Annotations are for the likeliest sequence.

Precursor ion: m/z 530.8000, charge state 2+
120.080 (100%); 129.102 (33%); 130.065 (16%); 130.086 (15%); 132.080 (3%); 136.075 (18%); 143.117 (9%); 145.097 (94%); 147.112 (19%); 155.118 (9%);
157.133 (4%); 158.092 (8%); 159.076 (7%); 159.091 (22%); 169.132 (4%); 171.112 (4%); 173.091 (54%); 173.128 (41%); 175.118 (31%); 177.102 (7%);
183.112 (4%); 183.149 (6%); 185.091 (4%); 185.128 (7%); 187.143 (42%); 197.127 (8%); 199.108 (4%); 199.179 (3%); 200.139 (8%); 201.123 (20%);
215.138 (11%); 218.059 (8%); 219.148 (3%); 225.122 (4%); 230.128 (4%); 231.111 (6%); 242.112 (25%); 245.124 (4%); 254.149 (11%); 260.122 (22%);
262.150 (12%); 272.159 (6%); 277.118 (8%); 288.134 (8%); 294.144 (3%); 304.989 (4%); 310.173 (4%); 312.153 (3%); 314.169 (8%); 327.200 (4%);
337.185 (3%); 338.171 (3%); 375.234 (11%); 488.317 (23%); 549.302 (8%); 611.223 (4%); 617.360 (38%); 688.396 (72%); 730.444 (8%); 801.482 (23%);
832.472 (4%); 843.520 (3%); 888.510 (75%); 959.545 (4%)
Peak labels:
175.12,y1 +R
262.15,y2 +S
375.23,y3 +I
488.32,y4 +L
617.36,y5 +E
688.40,y6 +A
801.48,y7 +L
888.51,y8 +S
959.55,y9 +A
173.09,b2 +TA
260.12,b3 +S
158.09,y1-NH3
245.12,y2-NH3
242.11,b3-H2O
145.10,a2
157.13,internal LA-CO
159.08,internal AS
173.13,internal SL-CO
183.11,internal SL-H2O
185.13,internal LA
201.12,internal SL
254.15,internal ASL-H2O
272.16,internal ASL
314.17,internal LAE
What it could be: {"TASLAELISR": 0.99}
Modified residues: none | Calculated monoisotopic mass: 1059.5924 Da | Matched intensity: 58% | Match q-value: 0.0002 | Precursor neutral mass: 1059.585 Da

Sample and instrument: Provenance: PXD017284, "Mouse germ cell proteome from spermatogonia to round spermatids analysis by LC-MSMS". The biological material was derived from Mus musculus. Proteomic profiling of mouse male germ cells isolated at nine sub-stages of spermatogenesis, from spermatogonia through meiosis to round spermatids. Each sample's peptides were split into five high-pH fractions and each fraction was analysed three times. Experimental condition: material: male germ cells; fraction: fraction 3. The proteins underwent trypsin digestion. Acquired on Q Exactive HF with HCD.